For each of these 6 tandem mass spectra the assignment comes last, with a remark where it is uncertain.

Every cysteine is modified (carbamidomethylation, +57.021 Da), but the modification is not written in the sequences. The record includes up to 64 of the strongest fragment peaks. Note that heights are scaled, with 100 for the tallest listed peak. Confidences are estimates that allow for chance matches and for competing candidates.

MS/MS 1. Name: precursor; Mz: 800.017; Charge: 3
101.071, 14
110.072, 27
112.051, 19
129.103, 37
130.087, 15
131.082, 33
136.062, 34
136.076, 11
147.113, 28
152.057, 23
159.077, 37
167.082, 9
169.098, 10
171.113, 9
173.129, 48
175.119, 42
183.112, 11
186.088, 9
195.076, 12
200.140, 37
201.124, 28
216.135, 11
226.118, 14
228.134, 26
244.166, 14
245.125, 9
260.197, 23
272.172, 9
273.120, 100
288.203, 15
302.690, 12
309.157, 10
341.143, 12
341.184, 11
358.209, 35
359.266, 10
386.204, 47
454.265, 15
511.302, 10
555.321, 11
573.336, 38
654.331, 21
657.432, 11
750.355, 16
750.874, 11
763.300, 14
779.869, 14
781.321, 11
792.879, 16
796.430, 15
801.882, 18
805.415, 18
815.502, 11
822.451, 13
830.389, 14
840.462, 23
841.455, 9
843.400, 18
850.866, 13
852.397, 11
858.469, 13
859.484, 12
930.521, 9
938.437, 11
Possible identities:
  SANLITPQDSS[+79.9663]HEPTS[+79.9663]PTSLR | very low, 30%
  SANLITPQDS[+79.9663]SHEPTS[+79.9663]PTSLR | very low, 20%
  SANLITPQDS[+79.9663]S[+79.9663]HEPTSPTSLR | very low, 15%
  SANLITPQDSS[+79.9663]HEPT[+79.9663]SPTSLR | very low, 5%
Fragment annotation under the best match:
101.071, 14 (Q immonium)
110.072, 27 (H immonium)
112.051, 19 (?)
129.103, 37 (?)
130.087, 15 (?)
131.082, 33 (a(2))
136.062, 34 (?)
136.076, 11 (?)
147.113, 28 (?)
152.057, 23 (?)
159.077, 37 (b(2))
167.082, 9 (?)
169.098, 10 (?)
171.113, 9 (?)
173.129, 48 (?)
175.119, 42 (y(1))
183.112, 11 (?)
186.088, 9 (?)
195.076, 12 (?)
200.140, 37 (?)
201.124, 28 (?)
216.135, 11 (?)
226.118, 14 (?)
228.134, 26 (?)
244.166, 14 (?)
245.125, 9 (a(3))
260.197, 23 (?)
272.172, 9 (?)
273.120, 100 (b(3))
288.203, 15 (y(2))
302.690, 12 (?)
309.157, 10 (?)
341.143, 12 (?)
341.184, 11 (?)
358.209, 35 (y(3)-NH3)
359.266, 10 (?)
386.204, 47 (b(4))
454.265, 15 (?)
511.302, 10 (?)
555.321, 11 (y(5)-H2O)
573.336, 38 (y(5))
654.331, 21 (?)
657.432, 11 (?)
750.355, 16 (?)
750.874, 11 (?)
763.300, 14 (?)
779.869, 14 (?)
781.321, 11 (?)
792.879, 16 (?)
796.430, 15 (?)
801.882, 18 (?)
805.415, 18 (?)
815.502, 11 (?)
822.451, 13 (?)
830.389, 14 (?)
840.462, 23 (y(8)-H3PO4)
841.455, 9 (?)
843.400, 18 (?)
850.866, 13 (y(15)-H3PO4 2+)
852.397, 11 (?)
858.469, 13 (?)
859.484, 12 (?)
930.521, 9 (?)
938.437, 11 (y(8))

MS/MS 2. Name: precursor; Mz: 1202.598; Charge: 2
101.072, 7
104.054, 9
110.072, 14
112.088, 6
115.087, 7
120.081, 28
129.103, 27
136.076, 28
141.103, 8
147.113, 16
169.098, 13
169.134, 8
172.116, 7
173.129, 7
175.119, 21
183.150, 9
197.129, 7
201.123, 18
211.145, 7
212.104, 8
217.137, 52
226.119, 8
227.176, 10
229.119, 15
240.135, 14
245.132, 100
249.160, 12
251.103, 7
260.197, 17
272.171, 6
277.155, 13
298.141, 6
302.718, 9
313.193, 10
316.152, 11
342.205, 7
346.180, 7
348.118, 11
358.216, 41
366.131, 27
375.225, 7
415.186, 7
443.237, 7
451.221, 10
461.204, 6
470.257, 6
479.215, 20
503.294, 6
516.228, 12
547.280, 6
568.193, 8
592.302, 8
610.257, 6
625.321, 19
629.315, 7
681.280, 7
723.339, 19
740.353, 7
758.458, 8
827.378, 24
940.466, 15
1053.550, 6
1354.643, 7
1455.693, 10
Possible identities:
  MLIYSDIITGDEIISDSYDLK | very high, 99%
Fragment annotation:
101.072, 7 (?)
104.054, 9 (M immonium)
110.072, 14 (?)
112.088, 6 (?)
115.087, 7 (?)
120.081, 28 (?)
129.103, 27 (y(1)-H2O)
136.076, 28 (Y immonium)
141.103, 8 (?)
147.113, 16 (y(1))
169.098, 13 (?)
169.134, 8 (?)
172.116, 7 (?)
173.129, 7 (int IS-CO)
175.119, 21 (?)
183.150, 9 (?)
197.129, 7 (?)
201.123, 18 (int IS)
211.145, 7 (?)
212.104, 8 (?)
217.137, 52 (a(2))
226.119, 8 (?)
227.176, 10 (int LI)
229.119, 15 (int DI)
240.135, 14 (?)
245.132, 100 (b(2))
249.160, 12 (int IY-CO)
251.103, 7 (int YS)
260.197, 17 (y(2))
272.171, 6 (?)
277.155, 13 (int IY)
298.141, 6 (int SDI-H2O)
302.718, 9 (?)
313.193, 10 (?)
316.152, 11 (int SDI)
342.205, 7 (int DII)
346.180, 7 (?)
348.118, 11 (int YSD-H2O)
358.216, 41 (b(3))
366.131, 27 (int YSD)
375.225, 7 (y(3))
415.186, 7 (int GDEI)
443.237, 7 (?)
451.221, 10 (?)
461.204, 6 (?)
470.257, 6 (?)
479.215, 20 (int IYSD)
503.294, 6 (?)
516.228, 12 (?)
547.280, 6 (?)
568.193, 8 (?)
592.302, 8 (?)
610.257, 6 (?)
625.321, 19 (y(5))
629.315, 7 (?)
681.280, 7 (?)
723.339, 19 (b(6))
740.353, 7 (y(6))
758.458, 8 (?)
827.378, 24 (y(7))
940.466, 15 (y(8))
1053.550, 6 (y(9))
1354.643, 7 (y(12))
1455.693, 10 (y(13))

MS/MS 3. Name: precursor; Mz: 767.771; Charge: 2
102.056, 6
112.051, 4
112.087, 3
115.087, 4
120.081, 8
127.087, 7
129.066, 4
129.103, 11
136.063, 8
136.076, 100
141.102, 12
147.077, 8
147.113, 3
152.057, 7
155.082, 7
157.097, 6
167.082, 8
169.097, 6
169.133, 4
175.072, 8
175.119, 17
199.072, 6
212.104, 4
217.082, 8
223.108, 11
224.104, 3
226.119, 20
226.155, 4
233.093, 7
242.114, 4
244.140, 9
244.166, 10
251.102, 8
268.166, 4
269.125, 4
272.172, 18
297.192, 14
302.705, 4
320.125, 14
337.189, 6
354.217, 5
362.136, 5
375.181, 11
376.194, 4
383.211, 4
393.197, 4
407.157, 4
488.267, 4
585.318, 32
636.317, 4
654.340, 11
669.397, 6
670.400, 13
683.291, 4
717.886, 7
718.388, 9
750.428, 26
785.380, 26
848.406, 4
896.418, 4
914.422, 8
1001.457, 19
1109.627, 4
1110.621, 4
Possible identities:
  SSYSEMS[+79.9663]PLMS[+79.9663]R | low, 45%
  SSYS[+79.9663]EMSPLMS[+79.9663]R | low, 45%
Fragment annotation under the best match:
102.056, 6 (E immonium)
112.051, 4 (?)
112.087, 3 (R-NH3 immonium)
115.087, 4 (?)
120.081, 8 (?)
127.087, 7 (?)
129.066, 4 (?)
129.103, 11 (?)
136.063, 8 (?)
136.076, 100 (Y immonium)
141.102, 12 (?)
147.077, 8 (a(2))
147.113, 3 (?)
152.057, 7 (?)
155.082, 7 (?)
157.097, 6 (?)
167.082, 8 (?)
169.097, 6 (?)
169.133, 4 (?)
175.072, 8 (b(2))
175.119, 17 (y(1))
199.072, 6 (?)
212.104, 4 (?)
217.082, 8 (?)
223.108, 11 (?)
224.104, 3 (?)
226.119, 20 (?)
226.155, 4 (?)
233.093, 7 (?)
242.114, 4 (?)
244.140, 9 (y(2)-H3PO4)
244.166, 10 (?)
251.102, 8 (?)
268.166, 4 (?)
269.125, 4 (?)
272.172, 18 (?)
297.192, 14 (?)
302.705, 4 (?)
320.125, 14 (b(3)-H2O)
337.189, 6 (?)
354.217, 5 (?)
362.136, 5 (?)
375.181, 11 (y(3)-H3PO4)
376.194, 4 (?)
383.211, 4 (?)
393.197, 4 (?)
407.157, 4 (b(4)-H2O)
488.267, 4 (y(4)-H3PO4)
585.318, 32 (y(5)-H3PO4)
636.317, 4 (?)
654.340, 11 (?)
669.397, 6 (?)
670.400, 13 (?)
683.291, 4 (y(5))
717.886, 7 (?)
718.388, 9 (?)
750.428, 26 (?)
785.380, 26 (?)
848.406, 4 (?)
896.418, 4 (?)
914.422, 8 (?)
1001.457, 19 (?)
1109.627, 4 (?)
1110.621, 4 (?)

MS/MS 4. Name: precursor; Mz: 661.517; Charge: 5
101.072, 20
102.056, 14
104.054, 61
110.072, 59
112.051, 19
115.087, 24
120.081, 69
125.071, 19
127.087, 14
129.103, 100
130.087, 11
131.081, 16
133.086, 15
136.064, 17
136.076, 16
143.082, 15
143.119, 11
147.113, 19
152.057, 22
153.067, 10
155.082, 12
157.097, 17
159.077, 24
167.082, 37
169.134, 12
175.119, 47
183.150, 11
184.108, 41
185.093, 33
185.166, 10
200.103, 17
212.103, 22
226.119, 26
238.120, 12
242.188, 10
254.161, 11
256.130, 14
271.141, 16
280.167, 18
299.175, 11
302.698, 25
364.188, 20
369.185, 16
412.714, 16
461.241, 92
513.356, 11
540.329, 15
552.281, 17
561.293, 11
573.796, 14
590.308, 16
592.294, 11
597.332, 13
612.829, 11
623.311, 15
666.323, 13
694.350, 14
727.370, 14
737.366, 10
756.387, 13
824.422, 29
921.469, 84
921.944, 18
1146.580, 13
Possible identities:
  NPPSAAQAAMPSLKPYHTQS[+79.9663]PQPPHMNVAR | low, 55%
  NPPSAAQAAMPS[+79.9663]LKPYHTQSPQPPHMNVAR | very low, 15%
  NPPSAAQAAMPSLKPYHT[+79.9663]QSPQPPHMNVAR | very low, 10%
  NPPSAAQAAMPSLKPY[+79.9663]HTQSPQPPHMNVAR | very low, 5%
Fragment annotation under the best match:
101.072, 20 (Q immonium)
102.056, 14 (?)
104.054, 61 (M immonium)
110.072, 59 (H immonium)
112.051, 19 (?)
115.087, 24 (?)
120.081, 69 (?)
125.071, 19 (?)
127.087, 14 (?)
129.103, 100 (?)
130.087, 11 (?)
131.081, 16 (?)
133.086, 15 (?)
136.064, 17 (?)
136.076, 16 (Y immonium)
143.082, 15 (?)
143.119, 11 (?)
147.113, 19 (?)
152.057, 22 (?)
153.067, 10 (?)
155.082, 12 (?)
157.097, 17 (?)
159.077, 24 (?)
167.082, 37 (?)
169.134, 12 (?)
175.119, 47 (y(1))
183.150, 11 (?)
184.108, 41 (a(2))
185.093, 33 (?)
185.166, 10 (?)
200.103, 17 (?)
212.103, 22 (b(2))
226.119, 26 (?)
238.120, 12 (int PSA-H2O)
242.188, 10 (?)
254.161, 11 (?)
256.130, 14 (int PSA)
271.141, 16 (int AAQ)
280.167, 18 (?)
299.175, 11 (?)
302.698, 25 (?)
364.188, 20 (y(6) 2+)
369.185, 16 (?)
412.714, 16 (y(7) 2+)
461.241, 92 (y(8) 2+)
513.356, 11 (?)
540.329, 15 (?)
552.281, 17 (int PPSAAQ)
561.293, 11 (?)
573.796, 14 (y(10) 2+)
590.308, 16 (y(5))
592.294, 11 (?)
597.332, 13 (?)
612.829, 11 (?)
623.311, 15 (?)
666.323, 13 (b(7))
694.350, 14 (?)
727.370, 14 (y(6))
737.366, 10 (b(8))
756.387, 13 (?)
824.422, 29 (y(7))
921.469, 84 (y(8))
921.944, 18 (?)
1146.580, 13 (y(10))

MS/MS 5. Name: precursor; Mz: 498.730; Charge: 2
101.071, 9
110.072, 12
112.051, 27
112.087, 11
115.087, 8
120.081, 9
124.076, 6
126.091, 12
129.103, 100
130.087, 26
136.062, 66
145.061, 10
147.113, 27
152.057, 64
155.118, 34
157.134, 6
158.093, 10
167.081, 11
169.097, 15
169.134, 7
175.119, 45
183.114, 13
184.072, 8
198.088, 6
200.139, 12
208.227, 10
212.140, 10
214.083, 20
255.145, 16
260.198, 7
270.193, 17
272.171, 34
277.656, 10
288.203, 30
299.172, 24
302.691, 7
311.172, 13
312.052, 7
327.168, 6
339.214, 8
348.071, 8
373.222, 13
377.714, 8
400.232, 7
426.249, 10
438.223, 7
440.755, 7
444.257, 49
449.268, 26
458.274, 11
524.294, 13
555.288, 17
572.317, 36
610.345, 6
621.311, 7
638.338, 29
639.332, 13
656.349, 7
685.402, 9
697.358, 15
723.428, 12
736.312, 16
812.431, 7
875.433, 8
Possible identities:
  SGS[+79.9663]LQATPR | very high, 98%
Fragment annotation:
101.071, 9 (Q immonium)
110.072, 12 (?)
112.051, 27 (?)
112.087, 11 (R-NH3 immonium)
115.087, 8 (?)
120.081, 9 (?)
124.076, 6 (?)
126.091, 12 (?)
129.103, 100 (?)
130.087, 26 (?)
136.062, 66 (?)
145.061, 10 (b(2))
147.113, 27 (?)
152.057, 64 (?)
155.118, 34 (?)
157.134, 6 (?)
158.093, 10 (y(1)-NH3)
167.081, 11 (?)
169.097, 15 (?)
169.134, 7 (?)
175.119, 45 (y(1))
183.114, 13 (?)
184.072, 8 (?)
198.088, 6 (?)
200.139, 12 (?)
208.227, 10 (?)
212.140, 10 (?)
214.083, 20 (b(3)-H3PO4)
255.145, 16 (y(2)-NH3)
260.198, 7 (?)
270.193, 17 (?)
272.171, 34 (y(2))
277.656, 10 (y(5)-H2O 2+)
288.203, 30 (?)
299.172, 24 (?)
302.691, 7 (?)
311.172, 13 (?)
312.052, 7 (?)
327.168, 6 (b(4)-H3PO4)
339.214, 8 (?)
348.071, 8 (?)
373.222, 13 (y(3))
377.714, 8 (y(7)-H3PO4 2+)
400.232, 7 (?)
426.249, 10 (y(4)-H2O)
438.223, 7 (?)
440.755, 7 (?)
444.257, 49 (y(4))
449.268, 26 (?)
458.274, 11 (?)
524.294, 13 (?)
555.288, 17 (y(5)-NH3)
572.317, 36 (y(5))
610.345, 6 (?)
621.311, 7 (?)
638.338, 29 (?)
639.332, 13 (?)
656.349, 7 (?)
685.402, 9 (y(6))
697.358, 15 (?)
723.428, 12 (?)
736.312, 16 (?)
812.431, 7 (?)
875.433, 8 (?)

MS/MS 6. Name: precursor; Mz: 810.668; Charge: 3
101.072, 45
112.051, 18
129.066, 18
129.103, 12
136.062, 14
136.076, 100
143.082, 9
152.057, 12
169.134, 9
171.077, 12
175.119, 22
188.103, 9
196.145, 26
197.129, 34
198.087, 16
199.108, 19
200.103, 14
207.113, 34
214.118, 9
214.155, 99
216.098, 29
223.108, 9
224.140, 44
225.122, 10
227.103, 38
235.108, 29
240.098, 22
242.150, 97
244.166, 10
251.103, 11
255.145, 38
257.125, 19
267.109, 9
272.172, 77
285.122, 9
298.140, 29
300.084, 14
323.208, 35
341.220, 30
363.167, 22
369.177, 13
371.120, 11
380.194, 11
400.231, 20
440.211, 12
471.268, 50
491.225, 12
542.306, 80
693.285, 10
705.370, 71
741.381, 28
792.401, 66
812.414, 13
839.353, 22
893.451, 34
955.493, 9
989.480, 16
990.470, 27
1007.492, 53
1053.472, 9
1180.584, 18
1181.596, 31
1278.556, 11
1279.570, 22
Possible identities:
  YAQQSDYDS[+79.9663]DAVNTSYAAQPR | moderate, 75%
  YAQQSDY[+79.9663]DSDAVNTSYAAQPR | very low, 20%
Fragment annotation under the best match:
101.072, 45 (Q immonium)
112.051, 18 (?)
129.066, 18 (?)
129.103, 12 (?)
136.062, 14 (?)
136.076, 100 (Y immonium)
143.082, 9 (int AA)
152.057, 12 (?)
169.134, 9 (?)
171.077, 12 (?)
175.119, 22 (y(1))
188.103, 9 (int QS-CO)
196.145, 26 (?)
197.129, 34 (?)
198.087, 16 (int QS-H2O)
199.108, 19 (?)
200.103, 14 (int AQ)
207.113, 34 (a(2))
214.118, 9 (int VN)
214.155, 99 (?)
216.098, 29 (int QS)
223.108, 9 (int SY-CO)
224.140, 44 (?)
225.122, 10 (?)
227.103, 38 (?)
235.108, 29 (b(2))
240.098, 22 (?)
242.150, 97 (?)
244.166, 10 (?)
251.103, 11 (int SY)
255.145, 38 (y(2)-NH3)
257.125, 19 (int QQ)
267.109, 9 (?)
272.172, 77 (y(2))
285.122, 9 (?)
298.140, 29 (?)
300.084, 14 (?)
323.208, 35 (?)
341.220, 30 (?)
363.167, 22 (b(3))
369.177, 13 (?)
371.120, 11 (?)
380.194, 11 (?)
400.231, 20 (y(3))
440.211, 12 (?)
471.268, 50 (y(4))
491.225, 12 (b(4))
542.306, 80 (y(5))
693.285, 10 (b(6))
705.370, 71 (y(6))
741.381, 28 (?)
792.401, 66 (y(7))
812.414, 13 (?)
839.353, 22 (?)
893.451, 34 (y(8))
955.493, 9 (?)
989.480, 16 (y(9)-H2O)
990.470, 27 (y(9)-NH3)
1007.492, 53 (y(9))
1053.472, 9 (?)
1180.584, 18 (?)
1181.596, 31 (?)
1278.556, 11 (?)
1279.570, 22 (?)

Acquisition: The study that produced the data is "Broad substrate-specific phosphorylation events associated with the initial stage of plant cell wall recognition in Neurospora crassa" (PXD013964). The sample under study is from Neurospora crassa. Digestion was done with trypsin. Instrument = Q Exactive.